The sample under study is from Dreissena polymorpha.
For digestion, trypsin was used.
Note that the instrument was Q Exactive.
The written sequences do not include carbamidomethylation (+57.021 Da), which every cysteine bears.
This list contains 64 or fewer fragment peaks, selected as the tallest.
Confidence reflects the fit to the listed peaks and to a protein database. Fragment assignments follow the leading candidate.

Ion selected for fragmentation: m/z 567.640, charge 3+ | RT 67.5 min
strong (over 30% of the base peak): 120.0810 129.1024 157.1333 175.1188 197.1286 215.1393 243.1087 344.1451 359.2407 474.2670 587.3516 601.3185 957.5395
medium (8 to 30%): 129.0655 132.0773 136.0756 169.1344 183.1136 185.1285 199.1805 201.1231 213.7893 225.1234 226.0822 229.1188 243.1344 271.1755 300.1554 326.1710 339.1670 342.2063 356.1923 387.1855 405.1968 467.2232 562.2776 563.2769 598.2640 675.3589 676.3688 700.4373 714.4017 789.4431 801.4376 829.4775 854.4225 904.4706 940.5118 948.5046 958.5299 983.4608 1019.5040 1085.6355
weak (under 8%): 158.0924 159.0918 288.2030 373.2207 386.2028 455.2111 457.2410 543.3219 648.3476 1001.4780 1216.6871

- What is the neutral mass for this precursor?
  Computed: 1699.898 Da. Method: (m/z − 1.00728) × 3.

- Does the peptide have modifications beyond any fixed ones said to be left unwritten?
  No modification to report.

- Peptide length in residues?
  A total of 14 residues.

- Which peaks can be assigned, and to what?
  {"y1+ +R": 175.12, "y2+ +I": 288.20, "y3+ +A": 359.24, "y4+ +D": 474.27, "y5+ +L": 587.35, "y6+ +I": 700.44, "y7+ +E": 829.48, "y8+ +Q": 957.54, "y9+ +K": 1085.64, "y9++": 543.32, "y10+ +M": 1216.69, "b2+ +EI": 243.13, "b8+": 1001.48, "y1-NH3+": 158.09, "y2-NH3+": 271.18, "y4-NH3+": 457.24, "y6-NH3++": 342.21, "y8-NH3+": 940.51, "b2-H2O+": 225.12, "b3-H2O+": 339.17, "b4-H2O+": 467.22, "b5-H2O+": 598.26, "b7-H2O+": 854.42, "b8-H2O+": 983.46, "a2+": 215.14, "internal-AI-CO": 157.13, "internal-AI": 185.13, "internal-LD-CO": 201.12, "internal-LD": 229.12, "internal-NQ": 243.11, "internal-LDA": 300.16, "internal-INQ": 356.19, "internal-KQE": 386.20}

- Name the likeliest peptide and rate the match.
  EINQMKQEILDAIR, probability 99%

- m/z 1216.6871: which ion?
  m/z 1216.6871 is assigned as y10+, that is, the last 10 residues (MKQEILDAIR), charge 1+.

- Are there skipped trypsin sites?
  Missed cleavage count: 1; located after K6.

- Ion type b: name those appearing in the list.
  b2 and b8.

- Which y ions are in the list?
  y1, y2, y3, y4, y5, y6, y7, y8, y9 and y10.